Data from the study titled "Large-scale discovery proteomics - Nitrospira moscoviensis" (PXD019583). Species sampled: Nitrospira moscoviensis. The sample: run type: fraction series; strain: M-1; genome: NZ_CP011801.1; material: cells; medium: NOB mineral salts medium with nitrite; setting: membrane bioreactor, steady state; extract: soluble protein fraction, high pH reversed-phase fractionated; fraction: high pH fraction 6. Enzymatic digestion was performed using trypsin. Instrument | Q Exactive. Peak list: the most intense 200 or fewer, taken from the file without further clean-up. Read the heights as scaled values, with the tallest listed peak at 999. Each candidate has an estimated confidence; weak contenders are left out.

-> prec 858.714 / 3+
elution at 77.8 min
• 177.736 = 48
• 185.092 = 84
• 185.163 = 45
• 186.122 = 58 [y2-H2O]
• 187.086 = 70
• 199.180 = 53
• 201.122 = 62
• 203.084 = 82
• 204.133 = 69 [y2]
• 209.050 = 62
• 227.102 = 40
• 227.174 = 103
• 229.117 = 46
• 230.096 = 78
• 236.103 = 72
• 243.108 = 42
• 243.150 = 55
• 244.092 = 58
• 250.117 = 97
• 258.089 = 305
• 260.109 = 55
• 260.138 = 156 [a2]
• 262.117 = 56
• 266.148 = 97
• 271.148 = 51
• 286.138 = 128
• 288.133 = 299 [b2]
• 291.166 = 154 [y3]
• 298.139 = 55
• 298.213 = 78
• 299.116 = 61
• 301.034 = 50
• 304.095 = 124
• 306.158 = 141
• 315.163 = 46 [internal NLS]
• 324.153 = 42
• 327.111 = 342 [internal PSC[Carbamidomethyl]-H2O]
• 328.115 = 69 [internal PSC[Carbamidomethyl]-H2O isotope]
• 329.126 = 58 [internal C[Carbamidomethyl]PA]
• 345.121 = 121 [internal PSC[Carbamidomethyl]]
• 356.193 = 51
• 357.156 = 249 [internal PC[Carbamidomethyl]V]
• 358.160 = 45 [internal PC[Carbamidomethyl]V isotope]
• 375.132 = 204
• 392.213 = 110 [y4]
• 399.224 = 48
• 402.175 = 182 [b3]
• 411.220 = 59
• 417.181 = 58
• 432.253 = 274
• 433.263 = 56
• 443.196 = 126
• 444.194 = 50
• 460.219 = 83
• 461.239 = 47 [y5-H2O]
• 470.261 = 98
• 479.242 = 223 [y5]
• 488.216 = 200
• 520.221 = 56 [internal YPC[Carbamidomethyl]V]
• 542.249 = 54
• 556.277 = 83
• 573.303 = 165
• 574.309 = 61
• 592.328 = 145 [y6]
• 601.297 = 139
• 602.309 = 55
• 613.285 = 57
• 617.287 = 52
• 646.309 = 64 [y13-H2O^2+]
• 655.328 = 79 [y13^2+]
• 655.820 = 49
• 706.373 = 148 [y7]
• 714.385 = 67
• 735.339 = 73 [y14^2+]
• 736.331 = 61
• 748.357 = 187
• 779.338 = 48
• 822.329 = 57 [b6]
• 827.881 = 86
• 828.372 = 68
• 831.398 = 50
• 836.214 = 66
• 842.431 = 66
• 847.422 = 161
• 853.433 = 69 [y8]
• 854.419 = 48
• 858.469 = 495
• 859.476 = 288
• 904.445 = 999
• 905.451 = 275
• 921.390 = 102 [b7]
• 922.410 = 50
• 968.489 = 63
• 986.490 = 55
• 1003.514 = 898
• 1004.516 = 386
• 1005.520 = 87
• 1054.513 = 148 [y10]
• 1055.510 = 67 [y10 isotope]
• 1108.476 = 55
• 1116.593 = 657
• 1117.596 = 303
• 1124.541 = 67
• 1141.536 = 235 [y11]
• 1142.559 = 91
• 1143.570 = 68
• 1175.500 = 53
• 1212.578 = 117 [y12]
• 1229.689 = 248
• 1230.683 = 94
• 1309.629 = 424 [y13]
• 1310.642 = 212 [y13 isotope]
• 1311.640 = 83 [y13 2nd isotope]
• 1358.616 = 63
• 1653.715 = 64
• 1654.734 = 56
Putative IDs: {"TWNYPC[Carbamidomethyl]VPSC[Carbamidomethyl]PASSNFNLSTSGK": 0.99}
Mods: carbamidomethylation on C6 and carbamidomethylation on C10 | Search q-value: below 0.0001 | Protein's organism: Nitrospira moscoviensis